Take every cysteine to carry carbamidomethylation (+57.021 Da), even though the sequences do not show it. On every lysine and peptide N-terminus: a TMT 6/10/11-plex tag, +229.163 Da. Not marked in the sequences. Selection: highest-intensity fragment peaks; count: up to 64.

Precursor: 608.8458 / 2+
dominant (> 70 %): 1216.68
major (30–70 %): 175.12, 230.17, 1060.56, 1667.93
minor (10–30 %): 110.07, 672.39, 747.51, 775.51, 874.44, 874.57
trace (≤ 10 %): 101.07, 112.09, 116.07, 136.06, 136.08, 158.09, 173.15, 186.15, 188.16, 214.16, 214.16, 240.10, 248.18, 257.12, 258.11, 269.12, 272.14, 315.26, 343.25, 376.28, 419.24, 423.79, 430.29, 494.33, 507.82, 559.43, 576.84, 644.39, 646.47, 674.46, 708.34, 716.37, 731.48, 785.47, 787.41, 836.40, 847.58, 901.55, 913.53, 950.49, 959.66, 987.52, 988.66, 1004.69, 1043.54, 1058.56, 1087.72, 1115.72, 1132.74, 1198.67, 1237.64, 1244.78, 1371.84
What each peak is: y1 (175.12), y6 (716.37), y7 (787.41), y8 (874.44), b1 (343.25), b2 (430.29), b5 (672.39), b6 (785.47), b7 (913.53), y1-NH3 (158.09), a1 (315.26), a5 (644.39), prec (1216.68), imm Q (101.07), imm R-NH3 (112.09), cleaved tag (230.17)
Possible identities:
- ISAGNIQER - high
Molecular formula: C48[13C]4H90N15[15N]O17 | Calculated mass: 1215.6774 Da | Mass error: -0.3 ppm | Explained intensity: 48% | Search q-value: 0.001 | Precursor neutral mass: 1215.677 Da | Residues whose order the peaks leave open: G4-N5

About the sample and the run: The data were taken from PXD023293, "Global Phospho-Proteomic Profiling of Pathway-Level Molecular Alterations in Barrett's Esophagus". Organism of origin: Homo sapiens. Recorded for this sample: material: esophageal biopsy; multiplexed: Barrett's esophagus, paired adjacent normal and non-Barrett's control biopsies. Protease for the digest: trypsin. Instrument of acquisition: Q Exactive HF-X. Processing: isotope clusters collapsed and converted to charge 1; other peaks left as measured.